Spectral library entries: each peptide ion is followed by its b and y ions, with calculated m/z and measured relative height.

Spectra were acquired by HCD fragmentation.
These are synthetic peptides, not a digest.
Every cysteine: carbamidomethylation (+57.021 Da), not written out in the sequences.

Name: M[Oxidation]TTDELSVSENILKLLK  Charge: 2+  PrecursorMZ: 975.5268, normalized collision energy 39
147.1128	38	y(1)
249.0903	100	b(2)
260.1969	39	y(2)
350.1380	16	b(3)
373.2809	25	y(3)
465.1650	27	b(4)
501.3759	46	y(4)
594.2076	15	b(5)
614.4600	27	y(5)
841.5870	9	y(7)
1057.6616	19	y(9)
1156.7300	9	y(10)
1243.7620	28	y(11)

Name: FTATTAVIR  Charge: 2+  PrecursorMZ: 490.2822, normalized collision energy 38
175.1190	20	y(1)
229.6579	1	y(4)²⁺
249.1234	12	b(2)
280.1818	1	y(5)²⁺
288.2030	6	y(2)
320.1605	1	b(3)
387.2714	8	y(3)
458.3085	20	y(4)
559.3562	31	y(5)
660.4039	45	y(6)
731.4410	100	y(7)
832.4887	29	y(8)

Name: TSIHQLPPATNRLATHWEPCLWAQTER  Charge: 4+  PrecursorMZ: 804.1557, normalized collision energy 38
175.1190	42	y(1)
189.0870	11	b(2)
220.1186	2	b(4)²⁺
304.1616	7	y(2)
405.2092	11	y(3)
439.2299	42	b(4)
532.2531	3	y(8)²⁺
533.2678	18	y(4)
567.2885	60	b(5)
580.3164	2	b(16)³⁺
580.7795	7	y(9)²⁺
604.3049	57	y(5)
642.3428	2	b(17)³⁺
658.8571	1	b(12)²⁺
680.3726	37	b(6)
685.3571	2	b(18)³⁺
715.3992	1	b(13)²⁺
750.9177	4	b(14)²⁺
777.4254	2	b(7)
790.3842	69	y(6)
801.4415	6	b(15)²⁺
845.4167	2	y(21)³⁺
869.9710	5	b(16)²⁺
903.4683	38	y(7)
1027.5049	2	y(16)²⁺
1027.5320	2	b(18)²⁺
1063.4989	28	y(8)
1160.5518	100	y(9)
1219.0951	7	y(20)²⁺
1267.6215	8	y(21)²⁺
1289.5942	14	y(10)
1475.6736	4	y(11)

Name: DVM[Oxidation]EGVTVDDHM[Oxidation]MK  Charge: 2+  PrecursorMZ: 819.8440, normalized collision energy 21
147.1128	5	y(1)
215.1026	9	b(2)
362.1380	24	b(3)
425.1887	14	y(3)
491.1806	14	b(4)
548.2021	23	b(5)
562.2476	14	y(4)
647.2705	55	b(6)
677.2745	15	y(5)
712.7964	81	y(12)²⁺
748.3182	10	b(7)
762.3306	31	y(13)²⁺
792.3015	38	y(6)
891.3699	18	y(7)
962.4135	9	b(9)
992.4176	100	y(8)
1091.4860	14	y(9)
1148.5074	30	y(10)
1277.5500	24	y(11)

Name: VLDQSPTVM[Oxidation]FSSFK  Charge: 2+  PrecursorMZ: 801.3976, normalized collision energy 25
147.1128	3	y(1)
213.1598	34	b(2)
294.1812	4	y(2)
328.1867	20	b(3)
381.2133	7	y(3)
456.2453	16	b(4)
468.2453	9	y(4)
481.7362	1	y(8)²⁺
530.2626	16	y(9)²⁺
543.2773	35	b(5)
573.7786	8	y(10)²⁺
615.3137	10	y(5)
637.8079	5	y(11)²⁺
640.3301	1	b(6)
695.3214	10	y(12)²⁺
741.3777	2	b(7)
751.8634	6	y(13)²⁺
762.3491	18	y(6)
840.4462	3	b(8)
861.4175	4	y(7)
962.4652	4	y(8)
987.4816	2	b(9)
1059.5179	100	y(9)
1134.5499	1	b(10)
1146.5499	41	y(10)
1221.5820	1	b(11)
1274.6085	7	y(11)
1308.6140	1	b(12)
1389.6355	22	y(12)
1455.6825	1	b(13)
1502.7196	1	y(13)

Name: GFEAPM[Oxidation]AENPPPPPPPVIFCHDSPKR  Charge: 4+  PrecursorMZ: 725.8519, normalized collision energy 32
175.1190	23	y(1)
205.0972	58	b(2)
334.1397	35	b(3)
370.1959	2	y(6)²⁺
400.2667	3	y(3)
405.1768	13	b(4)
450.2112	3	y(7)²⁺
484.9187	5	y(12)³⁺
487.2987	31	y(4)
502.2296	3	b(5)
517.2697	8	y(13)³⁺
523.7454	6	y(8)²⁺
549.6205	12	y(14)³⁺
580.2875	4	y(9)²⁺
581.9715	21	y(15)³⁺
602.3256	4	y(5)
614.3224	15	y(16)³⁺
629.8217	2	y(10)²⁺
646.6733	20	y(17)³⁺
649.2650	3	b(6)
678.3481	21	y(11)²⁺
726.8745	82	y(12)²⁺
739.3846	8	y(6)
775.4008	100	y(13)²⁺
823.9272	98	y(14)²⁺
832.7436	2	y(22)³⁺
872.4536	70	y(15)²⁺
899.4152	9	y(7)
909.4296	2	b(25)³⁺
920.9800	26	y(16)²⁺
963.3876	24	b(9)
969.5063	16	y(17)²⁺
1026.5278	2	y(18)²⁺
1046.4836	9	y(8)
1060.4404	3	b(10)
1159.5677	4	y(9)
1258.6361	2	y(10)
1355.6888	13	y(11)
1452.7416	15	y(12)
1549.7944	11	y(13)
1646.8472	4	y(14)
1743.8999	2	y(15)